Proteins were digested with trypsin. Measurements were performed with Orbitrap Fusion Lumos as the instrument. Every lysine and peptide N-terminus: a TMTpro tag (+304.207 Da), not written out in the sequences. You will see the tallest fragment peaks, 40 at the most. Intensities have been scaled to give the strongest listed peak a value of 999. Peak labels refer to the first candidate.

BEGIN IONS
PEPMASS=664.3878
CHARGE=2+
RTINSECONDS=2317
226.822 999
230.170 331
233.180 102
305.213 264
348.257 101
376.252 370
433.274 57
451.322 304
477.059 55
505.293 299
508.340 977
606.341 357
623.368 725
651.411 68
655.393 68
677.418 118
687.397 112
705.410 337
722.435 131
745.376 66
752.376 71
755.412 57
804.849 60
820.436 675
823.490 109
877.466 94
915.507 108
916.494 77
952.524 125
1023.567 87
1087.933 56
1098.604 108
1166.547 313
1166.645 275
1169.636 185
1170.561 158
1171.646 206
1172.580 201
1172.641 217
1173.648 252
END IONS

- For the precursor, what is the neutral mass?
  (m/z − 1.00728) × 2 = 1326.761 Da.

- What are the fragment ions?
  451.322 → y1 +K
508.340 → y2 +G
623.368 → y3 +D
722.435 → y4 +V
823.490 → y5 +T
952.524 → y6 +E
376.252 → b1 +A
505.293 → b2 +E
606.341 → b3 +T
705.410 → b4 +V
820.436 → b5 +D
877.466 → b6 +G
687.397 → b4-H2O
348.257 → a1
677.418 → a4
305.213 → cleaved tag

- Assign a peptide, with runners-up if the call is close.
  AETVDGK (confidence 0.99)